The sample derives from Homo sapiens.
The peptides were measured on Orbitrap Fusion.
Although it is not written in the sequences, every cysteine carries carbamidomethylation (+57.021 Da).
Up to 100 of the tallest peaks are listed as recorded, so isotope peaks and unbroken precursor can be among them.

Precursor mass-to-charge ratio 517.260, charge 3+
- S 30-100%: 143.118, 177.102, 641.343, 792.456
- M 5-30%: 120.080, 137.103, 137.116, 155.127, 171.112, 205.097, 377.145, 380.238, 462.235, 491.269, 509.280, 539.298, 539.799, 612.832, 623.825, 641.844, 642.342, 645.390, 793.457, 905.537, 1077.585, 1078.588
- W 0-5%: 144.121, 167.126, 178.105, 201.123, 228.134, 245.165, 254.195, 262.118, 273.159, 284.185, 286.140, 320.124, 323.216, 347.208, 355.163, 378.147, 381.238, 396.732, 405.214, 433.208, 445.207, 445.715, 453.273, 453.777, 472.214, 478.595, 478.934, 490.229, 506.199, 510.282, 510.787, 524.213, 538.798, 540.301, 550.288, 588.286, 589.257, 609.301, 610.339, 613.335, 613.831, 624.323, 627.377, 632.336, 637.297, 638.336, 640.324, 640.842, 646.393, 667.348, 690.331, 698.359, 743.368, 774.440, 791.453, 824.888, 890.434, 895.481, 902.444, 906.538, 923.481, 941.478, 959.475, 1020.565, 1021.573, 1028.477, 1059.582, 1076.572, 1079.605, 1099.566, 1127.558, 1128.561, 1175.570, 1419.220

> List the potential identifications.
GIGFGDIFK[+8.0142]EGS[+79.9663]VK[+8.0142] (very strong)

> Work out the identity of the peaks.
[(155.127, "y1"), (254.195, "y2"), (743.368, "y6"), (890.434, "y7"), (1175.570, "y10"), (588.286, "y10^2"), (690.331, "y12^2"), (171.112, "b2"), (228.134, "b3"), (137.116, "y1-H2O"), (323.216, "y3-H3PO4"), (380.238, "y4-H3PO4"), (509.280, "y5-H3PO4"), (645.390, "y6-H3PO4"), (792.456, "y7-H3PO4"), (396.732, "y7-H3PO4^2"), (905.537, "y8-H3PO4"), (453.273, "y8-H3PO4^2"), (1020.565, "y9-H3PO4"), (510.787, "y9-H3PO4^2"), (1077.585, "y10-H3PO4"), (539.298, "y10-H3PO4^2"), (612.832, "y11-H3PO4^2"), (641.343, "y12-H3PO4^2"), (143.118, "a2"), (177.102, "internal-GF-CO"), (205.097, "internal-GF"), (262.118, "internal-GFG"), (284.185, "internal-FK[+8.0142]"), (286.140, "internal-GDI"), (320.124, "internal-FGD"), (377.145, "internal-GFGD"), (433.208, "internal-FGDI"), (120.080, "F immonium"), (144.121, "a2+i"), (178.105, "internal-GF-CO+i"), (378.147, "internal-GFGD+i"), (381.238, "y4-H3PO4+i"), (453.777, "y8-H3PO4^2+i"), (510.282, "y5-H3PO4+i"), (539.799, "y10-H3PO4^2+i"), (540.301, "y10-H3PO4^2+2i"), (613.335, "y11-H3PO4^2+i"), (613.831, "y11-H3PO4^2+2i"), (641.844, "y12-H3PO4^2+i"), (642.342, "y12-H3PO4^2+2i"), (646.393, "y6-H3PO4+i"), (793.457, "y7-H3PO4+i"), (906.538, "y8-H3PO4+i"), (1021.573, "y9-H3PO4+i"), (1078.588, "y10-H3PO4+i"), (1079.605, "y10-H3PO4+2i")]

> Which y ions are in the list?
y1, y2, y6, y7, y10 and y12.

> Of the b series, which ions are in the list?
b2 and b3.